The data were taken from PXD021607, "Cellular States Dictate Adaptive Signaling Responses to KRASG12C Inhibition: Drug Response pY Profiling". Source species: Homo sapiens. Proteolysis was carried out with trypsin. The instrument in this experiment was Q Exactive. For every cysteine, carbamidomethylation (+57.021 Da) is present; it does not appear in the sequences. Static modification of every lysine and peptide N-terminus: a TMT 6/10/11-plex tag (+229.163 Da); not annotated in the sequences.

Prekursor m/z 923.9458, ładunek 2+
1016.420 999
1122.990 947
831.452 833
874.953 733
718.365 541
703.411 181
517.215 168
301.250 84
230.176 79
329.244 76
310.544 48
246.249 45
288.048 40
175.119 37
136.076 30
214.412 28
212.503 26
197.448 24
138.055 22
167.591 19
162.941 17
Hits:
1. VMEEIPCEIY(ph)VR (good)
PTMs: phosphorylation on Y10
Formula: C75[13C]4H129N17[15N]O26PS2
Calculated mass: 1845.8609 Da
Share of listed intensity explained: 69%
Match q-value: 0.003
Protein: Neuropilin and tolloid-like protein 2 (NETO2, Q8NC67)
Residues: 500-511
Taxon: Homo sapiens
Order not fixed by the main ion series: M2-E4, P6-I9, Y10-V11
Identified fragments: 175.119 (y(1)), 517.215 (y(3)), 1016.420 (y(7)), 329.244 (b(1)), 718.365 (b(4)), 831.452 (b(5)), 874.953 (p-H3PO4++), 136.076 (imm. Y)